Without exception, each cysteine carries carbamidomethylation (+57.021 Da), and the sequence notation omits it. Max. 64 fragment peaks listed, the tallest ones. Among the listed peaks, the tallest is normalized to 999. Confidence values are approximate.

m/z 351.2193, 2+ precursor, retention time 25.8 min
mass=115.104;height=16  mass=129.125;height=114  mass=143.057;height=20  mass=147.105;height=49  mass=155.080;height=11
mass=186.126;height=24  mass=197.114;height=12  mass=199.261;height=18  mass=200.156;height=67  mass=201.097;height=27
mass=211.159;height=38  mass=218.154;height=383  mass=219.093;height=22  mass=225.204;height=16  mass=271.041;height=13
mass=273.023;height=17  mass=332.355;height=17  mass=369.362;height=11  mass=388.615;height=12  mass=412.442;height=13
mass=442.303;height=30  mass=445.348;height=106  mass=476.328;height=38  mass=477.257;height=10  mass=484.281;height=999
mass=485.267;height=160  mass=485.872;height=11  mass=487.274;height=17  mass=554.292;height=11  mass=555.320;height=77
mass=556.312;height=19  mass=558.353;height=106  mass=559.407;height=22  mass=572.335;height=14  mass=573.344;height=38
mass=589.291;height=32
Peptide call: KAGNIAK - leaning, 70% or KGNALAK - doubtful, 10% or other - doubtful, 20%
Another sequence also explains some of the peaks.
Ions assigned, assuming the first:
- 218.154: y_2
- 484.281: b_5
- 485.267: y_5-NH3
- 555.320: b_6
- 556.312: y_6-NH3
- 573.344: y_6

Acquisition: The proteins were cleaved with trypsin. The technique used to fragment the peptides was CID.